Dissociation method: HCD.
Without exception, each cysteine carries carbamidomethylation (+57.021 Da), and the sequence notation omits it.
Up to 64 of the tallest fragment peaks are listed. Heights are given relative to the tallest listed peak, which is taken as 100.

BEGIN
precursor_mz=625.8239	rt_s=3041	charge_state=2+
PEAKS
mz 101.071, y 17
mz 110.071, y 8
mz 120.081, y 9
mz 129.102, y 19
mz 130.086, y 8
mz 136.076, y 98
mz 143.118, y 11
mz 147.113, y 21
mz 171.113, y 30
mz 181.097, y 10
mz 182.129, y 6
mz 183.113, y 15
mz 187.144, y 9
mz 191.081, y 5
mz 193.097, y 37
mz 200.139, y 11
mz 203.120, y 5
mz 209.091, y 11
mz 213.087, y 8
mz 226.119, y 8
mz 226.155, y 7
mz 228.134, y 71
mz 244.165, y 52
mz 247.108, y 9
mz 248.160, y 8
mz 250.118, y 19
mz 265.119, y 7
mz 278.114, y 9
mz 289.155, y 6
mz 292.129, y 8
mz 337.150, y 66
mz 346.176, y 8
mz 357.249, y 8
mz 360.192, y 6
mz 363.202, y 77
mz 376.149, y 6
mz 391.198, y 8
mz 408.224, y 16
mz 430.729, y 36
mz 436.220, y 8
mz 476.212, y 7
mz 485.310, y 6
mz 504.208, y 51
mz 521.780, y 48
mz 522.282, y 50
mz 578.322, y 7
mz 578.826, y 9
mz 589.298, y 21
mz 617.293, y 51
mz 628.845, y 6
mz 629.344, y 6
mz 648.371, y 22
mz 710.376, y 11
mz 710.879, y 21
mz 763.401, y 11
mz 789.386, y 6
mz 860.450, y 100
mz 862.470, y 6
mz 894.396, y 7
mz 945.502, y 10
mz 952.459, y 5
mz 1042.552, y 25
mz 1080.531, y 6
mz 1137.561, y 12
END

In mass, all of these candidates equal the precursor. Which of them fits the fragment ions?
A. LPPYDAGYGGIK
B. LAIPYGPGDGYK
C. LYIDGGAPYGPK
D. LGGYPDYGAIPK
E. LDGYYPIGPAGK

Option D, LGGYPDYGAIPK.

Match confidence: 99%
Peak annotations:
  147.113 y1
  244.165 y2
  357.249 y3
  485.310 y5
  648.371 y6
  763.401 y7
  860.450 y8
  430.729 y8²⁺
  1080.531 y10
  1137.561 y11
  171.113 b2
  228.134 b3
  391.198 b4
  894.396 b9
  129.102 y1-H2O
  130.086 y1-NH3
  226.155 y2-H2O
  143.118 a2
  200.139 a3
  363.202 a4
  213.087 PD internal
  278.114 GGY internal
  292.129 YGA internal
  376.149 YPD internal
  504.208 PDYGA internal
  617.293 PDYGAI internal
  136.076 imm Y